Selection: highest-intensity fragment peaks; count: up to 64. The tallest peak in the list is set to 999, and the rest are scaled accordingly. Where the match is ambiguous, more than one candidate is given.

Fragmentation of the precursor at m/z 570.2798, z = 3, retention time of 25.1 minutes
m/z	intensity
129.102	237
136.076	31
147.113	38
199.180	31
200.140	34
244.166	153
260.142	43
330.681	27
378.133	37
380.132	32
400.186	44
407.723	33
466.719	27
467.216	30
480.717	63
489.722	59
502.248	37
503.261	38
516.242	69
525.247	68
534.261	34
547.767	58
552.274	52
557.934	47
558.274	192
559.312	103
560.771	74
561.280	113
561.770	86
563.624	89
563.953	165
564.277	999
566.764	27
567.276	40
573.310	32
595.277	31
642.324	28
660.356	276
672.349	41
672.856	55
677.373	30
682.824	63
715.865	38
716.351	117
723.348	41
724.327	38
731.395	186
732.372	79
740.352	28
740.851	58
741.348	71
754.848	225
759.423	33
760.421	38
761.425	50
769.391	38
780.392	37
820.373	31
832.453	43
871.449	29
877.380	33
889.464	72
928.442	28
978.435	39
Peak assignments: 147.113 (y1+ +K), 244.166 (y2+ +P), 559.312 (y5+ +SEV), 660.356 (y6+ +T), 330.681 (y6++), 731.395 (y7+ +A), 832.453 (y8+ +T), 889.464 (y9+ +G), 260.142 (b2+ +MK), 573.310 (b5+ +LEA), 820.373 (b7+ +SC[Carbamidomethyl]), 877.380 (b8+ +G), 978.435 (b9+ +T), 489.722 (b9++), 525.247 (b10++ +A), 129.102 (y1-H2O+), 407.723 (y8-H2O++), 871.449 (y9-H2O+), 595.277 (y12-H2O++), 716.351 (y14-H2O++), 780.392 (y15-H2O++), 642.324 (b6-H2O+), 480.717 (b9-H2O++), 516.242 (b10-H2O++), 566.764 (b11-H2O++), 724.327 (b14-H2O++), 564.277 (precursor-H2O+++)
Suggested sequence: MKLEASC[Carbamidomethyl]GTATSEVPK (0.99)
Mods: carbamidomethylation on C7; Elemental formula: C70H121N19O26S2; Matched intensity: 57%; Neutral mass: 1707.818 Da; Order not fixed by the main ion series: M1-K2, L3-A5, S6-C7, S12-V14

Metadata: Conditions of this sample: run type: standard. Frag. method: HCD. These are synthetic peptides, not a digest.